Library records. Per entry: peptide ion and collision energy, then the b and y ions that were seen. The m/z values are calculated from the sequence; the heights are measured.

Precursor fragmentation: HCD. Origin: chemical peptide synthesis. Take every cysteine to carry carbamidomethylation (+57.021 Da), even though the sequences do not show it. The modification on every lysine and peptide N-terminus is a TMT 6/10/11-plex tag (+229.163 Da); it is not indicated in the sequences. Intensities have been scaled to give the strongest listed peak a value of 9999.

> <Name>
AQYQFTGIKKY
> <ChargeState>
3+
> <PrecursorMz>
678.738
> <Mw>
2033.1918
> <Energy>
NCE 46
m/z	Relative intensity	Annotation
182.081	300	y1
301.207	6899	b1
429.266	9999	b2
448.802	300	y3++
539.339	2600	y2
592.329	4099	b3
720.388	5497	b4
867.456	1700	b5
896.597	1000	y3
968.504	900	b6
1025.525	2199	b7
1066.703	500	y5
1138.609	900	b8
1167.750	600	y6
1314.819	300	y7

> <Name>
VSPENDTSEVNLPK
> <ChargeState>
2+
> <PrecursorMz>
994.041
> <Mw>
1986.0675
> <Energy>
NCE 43
m/z	Relative intensity	Annotation
329.239	5200	b1
376.276	2300	y1
416.271	3999	b2
473.328	9999	y2
586.413	700	y3
642.366	1000	b4
700.456	600	y4
756.409	500	b5
799.524	300	y5
871.436	1400	b6
972.484	300	b7
1059.516	300	b8
1116.646	100	y8
1188.558	800	b9
1287.627	300	b10
1401.670	400	b11

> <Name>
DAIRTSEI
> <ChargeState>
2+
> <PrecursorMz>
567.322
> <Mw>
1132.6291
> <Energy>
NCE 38
m/z	Relative intensity	Annotation
132.102	1400	y1
261.145	500	y2
343.213	5200	b4++
345.197	5898	b1
393.737	1100	b5++
416.234	7299	b2
437.253	1600	b6++
501.775	7099	b7++
529.318	7597	b3
605.325	1600	y5
718.409	1000	y6
789.446	9999	y7